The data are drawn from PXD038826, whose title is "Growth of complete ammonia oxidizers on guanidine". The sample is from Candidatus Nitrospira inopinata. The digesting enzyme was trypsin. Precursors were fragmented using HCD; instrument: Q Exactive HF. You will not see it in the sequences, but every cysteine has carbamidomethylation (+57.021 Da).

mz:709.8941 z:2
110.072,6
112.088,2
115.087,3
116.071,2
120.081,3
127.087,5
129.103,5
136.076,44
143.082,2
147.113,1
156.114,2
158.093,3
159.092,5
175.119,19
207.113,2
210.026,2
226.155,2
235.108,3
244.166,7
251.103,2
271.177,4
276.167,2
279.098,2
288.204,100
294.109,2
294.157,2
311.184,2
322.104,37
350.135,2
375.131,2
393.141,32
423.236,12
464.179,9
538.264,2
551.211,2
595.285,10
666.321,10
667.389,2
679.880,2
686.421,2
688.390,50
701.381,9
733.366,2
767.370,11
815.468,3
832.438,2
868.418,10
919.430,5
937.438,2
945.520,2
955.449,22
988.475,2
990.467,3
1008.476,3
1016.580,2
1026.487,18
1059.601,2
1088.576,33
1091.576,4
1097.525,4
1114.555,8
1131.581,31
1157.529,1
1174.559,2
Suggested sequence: K(+43.01)RFEEVIADIR
Assignment confidence: 0.80
Not ruled out: other 0.20
Measured neutral mass: 1417.774 Da
Peak assignments: 112.088: imm R-NH3 | 120.081: imm F | 158.093: y1-NH3 | 175.119: y1 | 271.177: y2-NH3 | 288.204: y2 | 311.184: b2-NH3 | 686.421: y6 | 701.381: p-NH3^2+ | 733.366: b5 | 815.468: y7 | 832.438: b6 | 945.520: b7 | 1091.576: y9 | 1114.555: b9-NH3 | 1131.581: b9